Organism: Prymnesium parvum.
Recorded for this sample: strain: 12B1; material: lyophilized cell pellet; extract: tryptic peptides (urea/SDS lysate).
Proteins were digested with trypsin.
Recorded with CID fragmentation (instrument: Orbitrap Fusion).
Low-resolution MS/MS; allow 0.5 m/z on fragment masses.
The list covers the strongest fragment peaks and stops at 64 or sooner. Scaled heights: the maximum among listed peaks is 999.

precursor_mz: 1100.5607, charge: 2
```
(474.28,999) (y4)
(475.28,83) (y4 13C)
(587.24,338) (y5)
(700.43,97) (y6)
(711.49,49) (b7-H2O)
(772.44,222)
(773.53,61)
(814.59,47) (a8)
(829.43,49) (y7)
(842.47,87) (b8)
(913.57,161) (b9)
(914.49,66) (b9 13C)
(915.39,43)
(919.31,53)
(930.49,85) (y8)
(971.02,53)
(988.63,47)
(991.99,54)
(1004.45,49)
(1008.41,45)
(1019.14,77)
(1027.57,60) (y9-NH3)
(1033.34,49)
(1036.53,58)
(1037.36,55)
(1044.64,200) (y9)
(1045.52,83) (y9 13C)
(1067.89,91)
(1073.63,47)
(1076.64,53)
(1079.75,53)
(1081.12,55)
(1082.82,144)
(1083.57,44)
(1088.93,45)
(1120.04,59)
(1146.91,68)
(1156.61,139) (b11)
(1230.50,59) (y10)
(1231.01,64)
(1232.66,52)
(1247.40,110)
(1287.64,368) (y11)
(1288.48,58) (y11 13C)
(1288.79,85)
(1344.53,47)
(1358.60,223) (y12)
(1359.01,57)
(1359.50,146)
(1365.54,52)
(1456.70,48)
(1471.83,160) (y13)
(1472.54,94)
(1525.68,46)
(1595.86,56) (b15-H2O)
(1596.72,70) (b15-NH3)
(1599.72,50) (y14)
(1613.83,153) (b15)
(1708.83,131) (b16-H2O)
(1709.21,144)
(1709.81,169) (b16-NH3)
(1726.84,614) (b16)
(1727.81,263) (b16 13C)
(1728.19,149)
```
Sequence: VLTTDAQIAGWNTELLPSDR
How sure: 99%
Could also be: none found
Formula: C96H154N26O33; Intensity explained: 65%; From protein: IPT/TIG domain-containing protein (AB1Y20_017818, A0AB34JN64); Organism: Prymnesium parvum